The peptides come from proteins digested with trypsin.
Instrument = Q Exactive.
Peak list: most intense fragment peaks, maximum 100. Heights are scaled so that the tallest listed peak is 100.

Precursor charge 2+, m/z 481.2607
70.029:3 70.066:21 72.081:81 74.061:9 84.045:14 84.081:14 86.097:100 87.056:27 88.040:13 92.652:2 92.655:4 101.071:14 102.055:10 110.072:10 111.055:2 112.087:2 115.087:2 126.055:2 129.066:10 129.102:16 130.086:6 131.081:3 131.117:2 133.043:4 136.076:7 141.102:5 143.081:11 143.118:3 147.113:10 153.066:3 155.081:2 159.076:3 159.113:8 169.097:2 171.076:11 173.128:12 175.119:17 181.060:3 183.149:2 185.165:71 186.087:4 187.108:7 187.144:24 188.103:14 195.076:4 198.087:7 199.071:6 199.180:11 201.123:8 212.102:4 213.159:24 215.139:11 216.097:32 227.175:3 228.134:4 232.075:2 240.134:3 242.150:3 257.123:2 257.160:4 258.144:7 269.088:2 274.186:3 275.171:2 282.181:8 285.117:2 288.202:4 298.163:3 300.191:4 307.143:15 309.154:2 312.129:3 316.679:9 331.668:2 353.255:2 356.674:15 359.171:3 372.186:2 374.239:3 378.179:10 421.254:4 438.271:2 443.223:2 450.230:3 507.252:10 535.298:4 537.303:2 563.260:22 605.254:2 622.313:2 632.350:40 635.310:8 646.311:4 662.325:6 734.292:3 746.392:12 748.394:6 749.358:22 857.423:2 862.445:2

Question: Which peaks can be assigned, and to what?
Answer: y1 (147.113); y2 (307.143); y3 (378.179); y5 (563.260); y6 (662.325); y6²⁺ (331.668); y7 (749.358); y8 (862.445); b2 (213.159); b3 (300.191); y1-H2O (129.102); y1-NH3 (130.086); b3-H2O (282.181); b5-H2O (438.271); a2 (185.165); int(GQA) (257.123); int(SVGQ) (372.186); immonium V (72.081); immonium Q-NH3 (84.045); immonium K-NH3 (84.081); immonium L/I (86.097); immonium Q (101.071); immonium C(cam) (133.043)

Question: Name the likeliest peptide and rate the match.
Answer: VLSVGQAC(cam)K
Est. probability: 0.99